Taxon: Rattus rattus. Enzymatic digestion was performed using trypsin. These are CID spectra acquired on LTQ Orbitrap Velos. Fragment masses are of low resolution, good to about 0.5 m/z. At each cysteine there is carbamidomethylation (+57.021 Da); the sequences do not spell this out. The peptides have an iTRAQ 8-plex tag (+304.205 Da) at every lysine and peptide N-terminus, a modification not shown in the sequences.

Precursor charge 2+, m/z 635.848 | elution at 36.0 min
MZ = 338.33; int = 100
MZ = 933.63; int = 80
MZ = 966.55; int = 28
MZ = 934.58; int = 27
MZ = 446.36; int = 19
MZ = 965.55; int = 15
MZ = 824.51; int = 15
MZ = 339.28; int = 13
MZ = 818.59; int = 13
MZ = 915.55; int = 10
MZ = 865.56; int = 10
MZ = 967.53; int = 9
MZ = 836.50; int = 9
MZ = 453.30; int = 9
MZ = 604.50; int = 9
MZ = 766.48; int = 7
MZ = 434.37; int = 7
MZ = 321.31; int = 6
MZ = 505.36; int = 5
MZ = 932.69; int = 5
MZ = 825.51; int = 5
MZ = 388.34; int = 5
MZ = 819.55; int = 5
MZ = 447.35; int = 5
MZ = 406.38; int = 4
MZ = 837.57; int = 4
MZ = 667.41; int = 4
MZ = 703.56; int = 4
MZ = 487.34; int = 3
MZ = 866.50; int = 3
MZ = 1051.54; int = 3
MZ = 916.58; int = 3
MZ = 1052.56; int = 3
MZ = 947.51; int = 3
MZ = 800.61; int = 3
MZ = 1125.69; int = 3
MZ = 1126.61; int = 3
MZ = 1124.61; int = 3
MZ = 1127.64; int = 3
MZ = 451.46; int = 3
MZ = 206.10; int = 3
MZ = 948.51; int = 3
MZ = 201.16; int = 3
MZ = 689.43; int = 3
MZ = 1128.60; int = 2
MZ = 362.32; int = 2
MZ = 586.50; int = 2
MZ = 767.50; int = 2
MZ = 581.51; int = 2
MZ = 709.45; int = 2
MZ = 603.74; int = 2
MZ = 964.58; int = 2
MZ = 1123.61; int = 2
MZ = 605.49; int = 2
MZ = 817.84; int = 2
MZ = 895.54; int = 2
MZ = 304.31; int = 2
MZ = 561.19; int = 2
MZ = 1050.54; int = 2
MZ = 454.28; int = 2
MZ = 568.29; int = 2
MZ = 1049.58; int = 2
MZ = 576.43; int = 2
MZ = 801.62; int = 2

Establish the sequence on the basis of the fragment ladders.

Taking the precursor at m/z 635.848 with its charge of 2+, we get a neutral mass of 1269.681 Da.

y ladder (C-terminus first), start = water + proton (19.018):
y2 338.33: +319.31 = perhaps R + Y (order unknown)
y3 453.30: +114.97 = D
y5 667.41: +214.11 = perhaps D + V, or L/I + T (order unknown)
y6 766.48: +99.07 = V
y7 865.56: +99.08 = V
Remaining mass between the last y ion and MH+: 405.13 = T with the terminal +304.21

b-ion series, N-terminus onward, starting at 1.007 (a proton):
b1 406.38: +405.37 = T with the terminal +304.21
b2 505.36: +98.98 = V
b3 604.50: +99.14 = V
b4 703.56: +99.06 = V
b5 818.59: +115.03 = D
b6 933.63: +115.04 = D
Gap between the last b ion and the whole peptide (MH+, less water): 319.05 = perhaps R + Y (order unknown)

Sequence with mass gaps: TVVVDD<319.31>.

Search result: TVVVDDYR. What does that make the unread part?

YR accounts for the 319.31 gap (calc. 319.164).
The peptide's calculated mass is 1269.687 Da.

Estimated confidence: very high
Fragment annotation: 338.33 y2 | 933.63 b6 | 934.58 b6 M+1 | 818.59 b5 | 915.55 b6-H2O | 865.56 y7 | 453.30 y3 | 604.50 b3 | 766.48 y6 | 321.31 y2-NH3 | 505.36 b2 | 819.55 b5 M+1 | 406.38 b1 | 667.41 y5 | 703.56 b4 | 487.34 b2-H2O | 866.50 y7 M+1 | 916.58 b6-H2O M+1 | 800.61 b5-H2O | 586.50 b3-H2O | 767.50 y6 M+1 | 605.49 b3 M+1 | 454.28 y3 M+1 | 801.62 b5-H2O M+1